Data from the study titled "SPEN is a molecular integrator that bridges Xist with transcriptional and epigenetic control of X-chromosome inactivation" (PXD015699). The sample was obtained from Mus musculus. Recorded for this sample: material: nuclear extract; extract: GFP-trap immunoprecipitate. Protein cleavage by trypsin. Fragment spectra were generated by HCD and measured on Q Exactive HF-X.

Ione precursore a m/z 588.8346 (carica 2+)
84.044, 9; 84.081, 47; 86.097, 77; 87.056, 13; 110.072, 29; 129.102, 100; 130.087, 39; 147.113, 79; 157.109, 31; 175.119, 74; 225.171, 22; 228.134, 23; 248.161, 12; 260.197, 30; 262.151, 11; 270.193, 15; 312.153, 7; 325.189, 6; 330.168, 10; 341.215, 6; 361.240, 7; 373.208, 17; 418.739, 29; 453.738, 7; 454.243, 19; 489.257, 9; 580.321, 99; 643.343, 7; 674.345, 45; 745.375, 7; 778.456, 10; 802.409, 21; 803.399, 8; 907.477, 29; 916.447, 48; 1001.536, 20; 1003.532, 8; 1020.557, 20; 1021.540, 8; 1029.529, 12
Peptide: RLPNLPSHSR
How sure: confident
Molecular formula: C50H85N19O14 | Calculated mass: 1175.6523 Da | Intensity explained: 41% | Bond coverage: 5 of 9 | Precursor neutral mass: 1175.655 Da
Peak labels:
580.321 precursor-NH3^2
86.097 L/I immonium
175.119 y1
157.109 y1-H2O
907.477 y8
110.072 H immonium
1020.557 y9
454.243 y8^2
270.193 b2
87.056 N immonium
262.151 y2
778.456 b7
1003.532 y9-NH3
325.189 int(LPN)
Apparently also in the isolation window: RSTTLDAGNIK (2+), giving y1 147.113, y2 260.197, b6 674.345, b8 802.409, b9 916.447, b10 1029.529